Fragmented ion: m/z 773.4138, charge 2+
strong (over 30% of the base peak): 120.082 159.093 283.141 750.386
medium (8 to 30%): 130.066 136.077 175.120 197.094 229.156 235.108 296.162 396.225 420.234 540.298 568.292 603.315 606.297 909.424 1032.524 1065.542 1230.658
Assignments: 229.156 y2+ +LP | 603.315 b5+ | 750.386 b6+ +F | 1032.524 b9+ +PGQ | 283.141 internal PGQ | 568.292 internal PGQWV | 120.082 imm. F | 159.093 imm. W
Ranking:
1. TLM(ox)QLFPGQWVLP (90%)
Modifications: oxidation on M3
Calculated mass: 1544.8061 Da
Error: +4.5 ppm

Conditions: This sample is of Arabidopsis thaliana origin. The sample: strain: Col-0; genotype: wild type; material: seedlings (cotyledons); treatment: lincomycin; time: 6 days after sowing; extract: soluble protein fraction. Proteins were digested with trypsin. Acquired on Q Exactive.